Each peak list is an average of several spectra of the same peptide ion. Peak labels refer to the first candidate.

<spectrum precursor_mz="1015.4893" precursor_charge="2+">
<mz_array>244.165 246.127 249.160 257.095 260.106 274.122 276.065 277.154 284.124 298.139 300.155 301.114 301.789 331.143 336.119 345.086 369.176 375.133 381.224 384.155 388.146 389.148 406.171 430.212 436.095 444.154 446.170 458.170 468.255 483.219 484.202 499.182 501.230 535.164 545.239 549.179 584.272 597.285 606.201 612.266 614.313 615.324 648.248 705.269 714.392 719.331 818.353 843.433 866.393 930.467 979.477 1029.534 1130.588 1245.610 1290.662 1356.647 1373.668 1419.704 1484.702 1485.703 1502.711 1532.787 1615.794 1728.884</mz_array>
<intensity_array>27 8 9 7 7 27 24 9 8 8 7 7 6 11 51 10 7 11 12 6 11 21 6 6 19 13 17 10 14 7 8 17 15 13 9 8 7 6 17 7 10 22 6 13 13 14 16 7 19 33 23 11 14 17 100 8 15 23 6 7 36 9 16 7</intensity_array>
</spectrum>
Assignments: 244.165 is y2 +PK, 381.224 is y3 +H, 468.255 is y4 +S, 615.324 is y5 +F, 714.392 is y6 +V, 843.433 is y7 +E, 930.467 is y8 +S, 1029.534 is y9 +V, 1130.588 is y10 +T, 1245.610 is y11 +D, 1373.668 is y12 +Q, 1502.711 is y13 +E, 1615.794 is y14 +I, 1728.884 is y15 +L, 1356.647 is y12-17, 1484.702 is y13-18, 300.155 is internal GEL, 1485.703 is y13-18 13C
Match: N(deam)GELIEQDTVSEVFSHPK
Est. probability: 99%
Mods: deamidation on N1 | Monoisotopic mass: 2028.9640 Da | Intensity explained: 29% | Protein match: Methionine import ATP-binding protein MetN (metN, P30750) | Organism: Escherichia coli

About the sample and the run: The specimen is from Escherichia coli. The fragmentation method was HCD.